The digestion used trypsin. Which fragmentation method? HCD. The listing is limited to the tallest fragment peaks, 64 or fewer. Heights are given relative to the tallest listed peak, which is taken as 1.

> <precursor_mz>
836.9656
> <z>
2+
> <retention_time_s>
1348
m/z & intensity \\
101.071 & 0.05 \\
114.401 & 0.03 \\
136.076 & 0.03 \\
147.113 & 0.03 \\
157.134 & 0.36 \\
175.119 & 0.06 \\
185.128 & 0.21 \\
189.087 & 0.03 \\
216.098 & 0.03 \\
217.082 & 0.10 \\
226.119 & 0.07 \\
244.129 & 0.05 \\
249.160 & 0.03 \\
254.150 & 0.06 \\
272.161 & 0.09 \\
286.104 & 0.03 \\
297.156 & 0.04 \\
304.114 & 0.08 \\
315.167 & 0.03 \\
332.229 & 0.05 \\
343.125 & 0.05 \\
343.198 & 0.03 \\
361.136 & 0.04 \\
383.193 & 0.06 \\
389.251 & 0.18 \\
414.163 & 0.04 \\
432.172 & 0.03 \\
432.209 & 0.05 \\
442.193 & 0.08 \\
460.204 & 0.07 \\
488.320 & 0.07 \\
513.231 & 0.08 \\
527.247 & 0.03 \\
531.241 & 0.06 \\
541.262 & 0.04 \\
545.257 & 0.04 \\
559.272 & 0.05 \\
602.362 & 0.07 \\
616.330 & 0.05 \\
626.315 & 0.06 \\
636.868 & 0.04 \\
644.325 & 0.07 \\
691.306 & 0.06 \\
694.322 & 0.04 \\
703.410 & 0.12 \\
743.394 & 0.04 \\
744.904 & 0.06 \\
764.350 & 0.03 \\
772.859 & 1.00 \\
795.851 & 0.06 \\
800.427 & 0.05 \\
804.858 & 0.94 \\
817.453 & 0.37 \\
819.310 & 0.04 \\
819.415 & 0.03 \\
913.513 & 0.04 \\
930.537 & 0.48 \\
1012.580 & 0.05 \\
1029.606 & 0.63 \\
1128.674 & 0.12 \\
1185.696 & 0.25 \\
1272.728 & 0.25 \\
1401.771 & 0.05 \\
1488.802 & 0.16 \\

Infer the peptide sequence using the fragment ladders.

For the precursor at m/z 836.9656 in charge state 2+, the neutral mass is 1671.917 Da.

y series (read from the C-terminus; start 19.018, water plus a proton):
y1 147.113: +128.095 = K
y2 332.229: +185.116 = K(+57.02)
y3 389.251: +57.022 = G
y4 488.320: +99.069 = V
y5 602.362: +114.042 = N
y6 703.410: +101.048 = T
y7 817.453: +114.043 = N
y8 930.537: +113.084 = L/I
y9 1029.606: +99.069 = V
y10 1128.674: +99.068 = V
y11 1185.696: +57.022 = G
y12 1272.728: +87.032 = S
y13 1401.771: +129.043 = E
y14 1488.802: +87.031 = S
Between the last y ion and the whole peptide (MH+): 184.12 = a gap that could be A + L/I

From a start of one proton (1.007), the b ions read from the N-terminal end:
b2 185.128: +184.121 = a gap that could be A + L/I
b3 272.161: +87.033 = S
b ion 545.257: +273.096 = a gap that could be C(+57.02) + L/I, or S + W
b ion 644.325: +99.068 = V
b ion 743.394: +99.069 = V

Combined: <gap 184.121>SESGVVLNTNVGK(+57.02)K. These steps give only the mass of each gap. L stands for leucine or isoleucine, which have the same mass.

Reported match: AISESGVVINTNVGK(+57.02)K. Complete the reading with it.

The gap of 184.121 is AI, calculated 184.121.
Calculated mass 1671.916 Da; observed 1671.917 Da.

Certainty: highly likely
Annotated peaks: 1029.606 (y9), 930.537 (y8), 817.453 (y7), 157.134 (a2), 1185.696 (y11), 1272.728 (y12), 185.128 (b2), 389.251 (y3), 1488.802 (y14), 703.410 (y6), 1128.674 (y10), 217.082 (int(SE)), 272.161 (b3), 304.114 (int(SES)), 644.325 (b7), 488.320 (y4), 602.362 (y5), 226.119 (int(SGV-H2O)), 254.150 (b3-H2O), 744.904 (y14++), 626.315 (b7-H2O), 383.193 (b4-H2O), 800.427 (y7-NH3), 1401.771 (y13), 616.330 (a7), 332.229 (y2), 1012.580 (y9-NH3), 244.129 (int(SGV)), 361.136 (int(SESG)), 636.868 (y12++), 743.394 (b8), 545.257 (b6), 913.513 (y8-NH3), 297.156 (int(TNV-H2O)), 189.087 (int(SE-CO)), 343.198 (int(SGVV)), 286.104 (int(SES-H2O)), 527.247 (b6-H2O), 315.167 (int(TNV)), 147.113 (y1), 216.098 (int(NT))